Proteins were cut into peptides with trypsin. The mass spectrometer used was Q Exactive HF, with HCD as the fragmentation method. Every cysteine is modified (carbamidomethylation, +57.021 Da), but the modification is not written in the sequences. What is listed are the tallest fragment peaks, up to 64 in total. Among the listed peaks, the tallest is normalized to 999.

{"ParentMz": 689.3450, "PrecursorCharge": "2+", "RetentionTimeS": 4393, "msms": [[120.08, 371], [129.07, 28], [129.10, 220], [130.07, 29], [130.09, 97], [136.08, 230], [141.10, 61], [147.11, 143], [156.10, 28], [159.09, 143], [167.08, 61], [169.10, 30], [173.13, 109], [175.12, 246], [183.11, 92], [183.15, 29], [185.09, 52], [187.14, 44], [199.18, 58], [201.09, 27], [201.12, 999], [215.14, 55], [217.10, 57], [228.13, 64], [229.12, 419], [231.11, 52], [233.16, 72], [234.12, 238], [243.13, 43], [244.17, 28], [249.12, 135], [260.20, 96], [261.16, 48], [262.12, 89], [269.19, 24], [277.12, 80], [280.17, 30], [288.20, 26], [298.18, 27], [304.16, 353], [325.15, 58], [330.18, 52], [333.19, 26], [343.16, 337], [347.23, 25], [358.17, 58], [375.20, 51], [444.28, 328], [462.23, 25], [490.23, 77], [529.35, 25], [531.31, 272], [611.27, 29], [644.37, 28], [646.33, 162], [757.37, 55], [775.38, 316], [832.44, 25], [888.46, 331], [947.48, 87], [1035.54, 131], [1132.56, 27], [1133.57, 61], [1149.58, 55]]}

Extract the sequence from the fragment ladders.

Precursor m/z 689.3450 at 2+ works out to 1376.675 Da neutral mass.

y ladder, read from the C-terminal end, beginning with water plus a proton (19.018):
y1 147.11: +128.09 = K
y2 260.20: +113.09 = L/I
y3 347.23: +87.03 = S
y4 444.28: +97.05 = P
y5 531.31: +87.03 = S
y6 646.33: +115.02 = D
y7 775.38: +129.05 = E
y8 888.46: +113.08 = L/I
y9 1035.54: +147.08 = F
y10 1149.58: +114.04 = N
Last y ion to whole peptide (MH+): 228.10 = a gap that may be D + L/I, or E + V, or M + P, or N + N (this step gives no order)

For the b series, read from the N-terminus and start from a proton (1.007):
b2 229.12: +228.11 = a gap that may be D + L/I, or E + V, or M + P (this step gives no order)
b3 343.16: +114.04 = N
b4 490.23: +147.07 = F

Sequence with mass gaps: [228.11 Da]NFLEDSPSLK. I and L are not distinguished.

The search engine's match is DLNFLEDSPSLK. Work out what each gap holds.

- DL: calculated 228.111, observed 228.11
Total: 1376.682 Da calculated, 1376.675 Da from the precursor.

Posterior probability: 99%
Peaks accounted for: immonium F at 120.08; y1-H2O at 129.10; y1-NH3 at 130.09; y1 at 147.11; int. SP-H2O at 167.08; int. SP at 185.09; a2 at 201.12; int. LE-CO at 215.14; int. LN at 228.13; b2 at 229.12; int. FL-CO at 233.16; int. NF-CO at 234.12; int. LE at 243.13; y2 at 260.20; int. FL at 261.16; int. NF at 262.12; int. PSL-H2O at 280.17; int. PSL at 298.18; b3-H2O at 325.15; b3 at 343.16; y3 at 347.23; int. LNF at 375.20; y4 at 444.28; a4 at 462.23; b4 at 490.23; y5 at 531.31; y6 at 646.33; y7-H2O at 757.37; y7 at 775.38; y8 at 888.46; y9 at 1035.54; y10 at 1149.58